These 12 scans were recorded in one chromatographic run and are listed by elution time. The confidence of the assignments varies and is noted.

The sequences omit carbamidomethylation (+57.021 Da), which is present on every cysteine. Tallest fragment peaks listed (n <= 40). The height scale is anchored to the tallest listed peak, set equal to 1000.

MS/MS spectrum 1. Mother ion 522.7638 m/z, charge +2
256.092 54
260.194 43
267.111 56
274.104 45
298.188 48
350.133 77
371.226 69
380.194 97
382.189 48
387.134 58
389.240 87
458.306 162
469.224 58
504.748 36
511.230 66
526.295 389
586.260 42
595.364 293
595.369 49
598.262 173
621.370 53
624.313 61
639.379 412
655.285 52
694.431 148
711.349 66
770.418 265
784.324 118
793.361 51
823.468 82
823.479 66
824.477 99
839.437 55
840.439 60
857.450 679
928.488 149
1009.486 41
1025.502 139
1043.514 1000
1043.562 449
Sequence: DASMLHELK picked at isotope +1 (99%)
Modifications: none
Intensity explained: 64%
Bonds covered: 7 of 8
Species: Akkermansia muciniphila
Observed mass: 1043.513 Da (M+1 peak)
Order not shown by the fragments: L8-K9
Peak annotations: 260.194 -> y2 | 389.240 -> y3 | 526.295 -> y4 | 639.379 -> y5 | 770.418 -> y6 | 857.450 -> y7 | 928.488 -> y8 | 274.104 -> b3 | 655.285 -> b6 | 784.324 -> b7 | 371.226 -> y3-H2O | 621.370 -> y5-H2O | 839.437 -> y7-H2O | 256.092 -> b3-H2O | 387.134 -> b4-H2O | 1043.514 -> precursor | 380.194 -> internal LHE | 382.189 -> internal MLH | 469.224 -> internal SMLH | 511.230 -> internal MLHE | 840.439 -> y7-H2O 13C

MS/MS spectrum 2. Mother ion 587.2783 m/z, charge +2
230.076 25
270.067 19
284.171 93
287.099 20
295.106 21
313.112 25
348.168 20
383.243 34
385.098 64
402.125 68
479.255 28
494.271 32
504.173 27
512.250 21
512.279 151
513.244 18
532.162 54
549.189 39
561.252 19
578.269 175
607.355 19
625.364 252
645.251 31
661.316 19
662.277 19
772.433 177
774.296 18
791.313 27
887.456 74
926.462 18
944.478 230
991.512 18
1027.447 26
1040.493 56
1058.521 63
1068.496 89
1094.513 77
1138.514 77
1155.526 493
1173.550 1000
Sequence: DNGDFLEVHK (99%)
Modifications: none
Precursor error: -3.5 ppm
Intensity explained: 73%
Bonds covered: 9 of 9
Species: Akkermansia muciniphila
Observed mass: 1172.542 Da
Cleavage: one end was not made by the enzyme
Order not shown by the fragments: none
Peak annotations: 284.171 -> y2 | 383.243 -> y3 | 512.279 -> y4 | 625.364 -> y5 | 772.433 -> y6 | 887.456 -> y7 | 944.478 -> y8 | 1058.521 -> y9 | 230.076 -> b2 | 287.099 -> b3 | 402.125 -> b4 | 549.189 -> b5 | 662.277 -> b6 | 791.313 -> b7 | 1027.447 -> b9 | 494.271 -> y4-H2O | 607.355 -> y5-H2O | 926.462 -> y8-H2O | 270.067 -> b3-NH3 | 385.098 -> b4-NH3 | 532.162 -> b5-NH3 | 645.251 -> b6-NH3 | 774.296 -> b7-NH3 | 578.269 -> precursor-H2O 2+ | 1173.550 -> precursor

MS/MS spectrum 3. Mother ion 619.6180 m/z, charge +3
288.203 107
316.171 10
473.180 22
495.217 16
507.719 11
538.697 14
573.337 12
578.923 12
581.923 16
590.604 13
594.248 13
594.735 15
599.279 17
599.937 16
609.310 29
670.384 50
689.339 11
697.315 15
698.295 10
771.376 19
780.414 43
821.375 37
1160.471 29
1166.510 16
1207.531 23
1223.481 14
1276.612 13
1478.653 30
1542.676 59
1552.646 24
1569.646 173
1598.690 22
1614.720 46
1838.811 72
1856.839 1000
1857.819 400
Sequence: SQVFSTAADNQPAVDIR and a calcium ion in place of two protons (+37.947 Da), position not fixed by the fragments (40%)
Observed mass: 1855.832 Da
Peak annotations: 288.203 -> y2 | 573.337 -> y5 | 670.384 -> y6 | 1207.531 -> y11 | 1542.676 -> y14 | 821.375 -> y15 2+ | 590.604 -> y16 3+ | 1569.646 -> b15 | 1856.839 -> precursor

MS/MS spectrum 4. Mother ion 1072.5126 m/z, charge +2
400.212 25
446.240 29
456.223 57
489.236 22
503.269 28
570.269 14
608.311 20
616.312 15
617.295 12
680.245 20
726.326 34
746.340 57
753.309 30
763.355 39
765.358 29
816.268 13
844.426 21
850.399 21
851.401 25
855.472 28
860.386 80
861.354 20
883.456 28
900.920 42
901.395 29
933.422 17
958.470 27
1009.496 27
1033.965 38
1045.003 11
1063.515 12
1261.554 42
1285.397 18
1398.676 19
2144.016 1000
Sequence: MVITGGGPGIMQAANEGAGEQR (90%)
Modifications: none
Precursor error: -2.0 ppm
Intensity explained: 71%
Bonds covered: 8 of 21
Species: Akkermansia muciniphila
Observed mass: 2143.011 Da
Cleavage: one end was not made by the enzyme
Order not shown by the fragments: M1-I3, P8-I10, M11-A14, G17-A18, G19-R22
Peak annotations: 489.236 -> y4 | 617.295 -> y6 | 746.340 -> y7 | 860.386 -> y8 | 1261.554 -> y12 | 850.399 -> y18 2+ | 900.920 -> y19 2+ | 616.312 -> b7 | 883.456 -> b10 | 1398.676 -> b15 | 855.472 -> a10 | 1063.515 -> precursor-H2O 2+ | 2144.016 -> precursor

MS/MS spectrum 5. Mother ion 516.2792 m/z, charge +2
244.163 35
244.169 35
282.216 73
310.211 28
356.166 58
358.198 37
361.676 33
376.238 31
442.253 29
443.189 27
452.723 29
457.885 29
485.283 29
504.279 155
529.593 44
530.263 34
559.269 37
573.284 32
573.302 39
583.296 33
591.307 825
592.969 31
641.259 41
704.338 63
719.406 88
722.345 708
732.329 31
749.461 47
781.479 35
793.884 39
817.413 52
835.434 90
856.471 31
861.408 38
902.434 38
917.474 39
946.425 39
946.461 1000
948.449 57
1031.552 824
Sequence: LT[Dehydrated]LMSESLR (85%)
Modifications: dehydration on T2
Precursor error: -4.1 ppm
Intensity explained: 58%
Bonds covered: 4 of 8
Species: Akkermansia muciniphila
Observed mass: 1030.544 Da
Order not shown by the fragments: L1-T2, E6-R9
Peak annotations: 504.279 -> y4 | 591.307 -> y5 | 722.345 -> y6 | 361.676 -> y6 2+ | 835.434 -> y7 | 310.211 -> b3 | 573.302 -> y5-H2O | 704.338 -> y6-H2O | 817.413 -> y7-H2O | 282.216 -> a3 | 1031.552 -> precursor

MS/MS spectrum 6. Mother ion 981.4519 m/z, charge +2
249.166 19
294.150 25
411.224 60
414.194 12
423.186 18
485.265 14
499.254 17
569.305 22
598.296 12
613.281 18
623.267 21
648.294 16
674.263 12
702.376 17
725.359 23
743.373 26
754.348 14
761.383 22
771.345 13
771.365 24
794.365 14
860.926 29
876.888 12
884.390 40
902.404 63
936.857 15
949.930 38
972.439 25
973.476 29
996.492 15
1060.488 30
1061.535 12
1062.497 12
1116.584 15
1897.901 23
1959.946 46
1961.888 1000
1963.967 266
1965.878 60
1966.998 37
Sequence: PIAEWSSMPSGPVAEEM[Oxidation]K (90%)
Modifications: oxidation on M17
Precursor error: -0.9 ppm
Intensity explained: 62%
Bonds covered: 6 of 17
Species: Akkermansia muciniphila
Observed mass: 1960.889 Da
Order not shown by the fragments: P1-E4, W5-S7, P9-V13, A14-E15, M17-K18
Peak annotations: 294.150 -> y2 | 423.186 -> y3 | 623.267 -> y5 | 1060.488 -> y10 | 411.224 -> b4 | 771.365 -> b7 | 902.404 -> b8 | 996.492 -> y10-CH4SO | 884.390 -> b8-H2O | 743.373 -> a7 | 972.439 -> precursor-H2O 2+ | 1961.888 -> precursor

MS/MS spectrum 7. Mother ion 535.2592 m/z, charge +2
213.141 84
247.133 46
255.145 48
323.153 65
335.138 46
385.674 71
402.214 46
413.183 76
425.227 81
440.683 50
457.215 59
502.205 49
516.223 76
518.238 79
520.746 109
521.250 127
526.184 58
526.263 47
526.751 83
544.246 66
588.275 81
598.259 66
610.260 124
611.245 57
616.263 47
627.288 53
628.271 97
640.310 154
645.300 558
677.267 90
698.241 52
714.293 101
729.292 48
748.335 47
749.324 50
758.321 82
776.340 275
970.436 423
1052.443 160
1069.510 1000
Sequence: GVS[Dehydrated]GFNTMFK (85%)
Modifications: dehydration on S3
Precursor error: -2.2 ppm
Intensity explained: 53%
Bonds covered: 5 of 9
Species: Akkermansia muciniphila
Observed mass: 1068.504 Da
Order not shown by the fragments: G1-V2, S3-F5, F9-K10
Peak annotations: 425.227 -> y3 | 526.263 -> y4 | 640.310 -> y5 | 457.215 -> y8 2+ | 544.246 -> b6 | 645.300 -> b7 | 776.340 -> b8 | 385.674 -> y6-NH3 2+ | 627.288 -> b7-H2O | 628.271 -> b7-NH3 | 758.321 -> b8-H2O | 526.751 -> precursor-NH3 2+ | 1069.510 -> precursor

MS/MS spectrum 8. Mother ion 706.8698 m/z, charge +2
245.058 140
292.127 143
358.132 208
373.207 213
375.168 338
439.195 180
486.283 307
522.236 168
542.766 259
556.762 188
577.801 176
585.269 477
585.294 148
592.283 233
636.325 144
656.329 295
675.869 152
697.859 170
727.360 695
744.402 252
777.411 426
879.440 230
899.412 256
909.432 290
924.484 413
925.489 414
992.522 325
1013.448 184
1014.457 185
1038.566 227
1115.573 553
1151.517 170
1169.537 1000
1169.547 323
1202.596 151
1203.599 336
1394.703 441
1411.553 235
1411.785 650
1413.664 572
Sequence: NM[Oxidation]LLFYQLPEK picked at isotope +1 (99%)
Modifications: oxidation on M2
Intensity explained: 17%
Bonds covered: 4 of 10
Species: Akkermansia muciniphila
Observed mass: 1411.725 Da (M+1 peak)
Order not shown by the fragments: N1-L3, Y6-L8, P9-K11
Peak annotations: 373.207 -> y3 | 777.411 -> y6 | 924.484 -> y7 | 375.168 -> b3 | 245.058 -> b2-NH3 | 697.859 -> precursor-NH3 2+ | 925.489 -> y7 13C

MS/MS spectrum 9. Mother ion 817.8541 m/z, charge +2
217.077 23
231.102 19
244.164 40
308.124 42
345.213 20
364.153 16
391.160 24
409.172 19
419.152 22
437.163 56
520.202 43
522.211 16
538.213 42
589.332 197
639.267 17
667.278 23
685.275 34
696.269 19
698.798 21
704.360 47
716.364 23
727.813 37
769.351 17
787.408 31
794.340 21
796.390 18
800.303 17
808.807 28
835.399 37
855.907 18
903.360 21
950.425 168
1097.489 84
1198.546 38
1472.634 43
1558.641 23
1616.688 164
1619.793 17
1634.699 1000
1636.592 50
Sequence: YGSETFDMDPFTPK (99%)
Modifications: none
Precursor error: -2.1 ppm
Intensity explained: 77%
Bonds covered: 9 of 13
Species: Akkermansia muciniphila
Observed mass: 1633.694 Da
Cleavage: one end was not made by the enzyme
Order not shown by the fragments: Y1-S3, P10-F11, P13-K14
Peak annotations: 244.164 -> y2 | 345.213 -> y3 | 589.332 -> y5 | 704.360 -> y6 | 835.399 -> y7 | 950.425 -> y8 | 1097.489 -> y9 | 1198.546 -> y10 | 308.124 -> b3 | 437.163 -> b4 | 538.213 -> b5 | 685.275 -> b6 | 800.303 -> b7 | 698.798 -> y12-H2O 2+ | 727.813 -> y13-NH3 2+ | 419.152 -> b4-H2O | 520.202 -> b5-H2O | 667.278 -> b6-H2O | 409.172 -> a4 | 1634.699 -> precursor

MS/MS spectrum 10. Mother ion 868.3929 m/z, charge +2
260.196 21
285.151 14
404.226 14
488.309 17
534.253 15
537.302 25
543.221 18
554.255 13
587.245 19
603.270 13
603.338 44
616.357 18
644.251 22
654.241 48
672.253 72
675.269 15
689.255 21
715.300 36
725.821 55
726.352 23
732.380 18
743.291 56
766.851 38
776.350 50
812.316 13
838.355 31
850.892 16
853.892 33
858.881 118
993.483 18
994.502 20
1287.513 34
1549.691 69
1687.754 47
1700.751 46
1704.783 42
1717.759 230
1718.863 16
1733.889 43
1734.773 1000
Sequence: ANVFSEANFEDEVLK and an aluminium ion in place of three protons (+23.958 Da), position not fixed by the fragments (90%)
Species: Akkermansia muciniphila
Observed mass: 1734.771 Da
Peak annotations: 260.196 -> y2 | 488.309 -> y4 | 603.338 -> y5 | 732.380 -> y6 | 993.483 -> y8 | 285.151 -> b3 | 672.253 -> b6 | 743.291 -> b7 | 1287.513 -> y11-NH3 | 766.851 -> y13-H2O 2+ | 654.241 -> b6-H2O | 715.300 -> a7

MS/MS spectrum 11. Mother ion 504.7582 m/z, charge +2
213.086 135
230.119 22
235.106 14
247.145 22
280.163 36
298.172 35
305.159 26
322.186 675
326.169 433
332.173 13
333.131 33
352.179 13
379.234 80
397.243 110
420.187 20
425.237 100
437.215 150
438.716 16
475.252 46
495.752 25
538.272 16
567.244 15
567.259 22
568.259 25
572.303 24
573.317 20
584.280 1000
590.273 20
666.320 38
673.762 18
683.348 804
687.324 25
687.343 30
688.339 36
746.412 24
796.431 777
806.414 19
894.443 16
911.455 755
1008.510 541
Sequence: PDLVFDFR (50%); or PDIVFDFR (50%)
The sequence fits with Ile and with Leu.
Observed mass: 1007.502 Da
Peak annotations (best match): 322.186 -> y2 | 437.215 -> y3 | 584.280 -> y4 | 683.348 -> y5 | 796.431 -> y6 | 911.455 -> y7 | 213.086 -> b2 | 326.169 -> b3 | 425.237 -> b4 | 572.303 -> b5 | 687.324 -> b6 | 305.159 -> y2-NH3 | 420.187 -> y3-NH3 | 567.259 -> y4-NH3 | 666.320 -> y5-NH3 | 298.172 -> a3 | 397.243 -> a4 | 495.752 -> precursor-H2O 2+ | 1008.510 -> precursor | 247.145 -> internal VF | 475.252 -> internal DLVF

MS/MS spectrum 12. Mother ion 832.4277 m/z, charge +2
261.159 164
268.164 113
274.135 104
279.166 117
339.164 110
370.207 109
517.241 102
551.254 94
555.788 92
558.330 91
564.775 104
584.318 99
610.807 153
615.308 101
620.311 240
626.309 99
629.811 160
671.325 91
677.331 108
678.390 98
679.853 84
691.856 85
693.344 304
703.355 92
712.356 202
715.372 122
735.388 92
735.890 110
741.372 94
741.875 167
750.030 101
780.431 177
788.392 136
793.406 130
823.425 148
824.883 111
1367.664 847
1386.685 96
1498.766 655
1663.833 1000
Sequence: AGLQDENRPIGSFLF (30%)
Observed mass: 1662.841 Da
Peak annotations: 279.166 -> y2 | 780.431 -> y7 | 370.207 -> b4 | 693.344 -> b13 2+ | 1498.766 -> b14 | 261.159 -> y2-H2O | 788.392 -> y14-NH3 2+ | 610.807 -> b12-H2O 2+ | 1367.664 -> b13-H2O | 741.372 -> b14-NH3 2+ | 823.425 -> precursor-H2O 2+ | 1663.833 -> precursor | 268.164 -> internal PIG | 741.875 -> b14-NH3 2+ 13C

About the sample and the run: The biological material was derived from Akkermansia muciniphila ATCC BAA-835. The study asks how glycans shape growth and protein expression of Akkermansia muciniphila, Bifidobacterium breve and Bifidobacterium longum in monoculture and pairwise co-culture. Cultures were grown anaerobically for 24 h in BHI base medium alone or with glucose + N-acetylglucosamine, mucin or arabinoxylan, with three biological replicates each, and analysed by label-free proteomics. Recorded for this sample: strain: ATCC BAA-835; treatment: monoculture; medium: BHI base medium; material: cell pellet; time: 24 h. Proteins were cut into peptides with trypsin. Analysis was carried out on timsTOF Pro.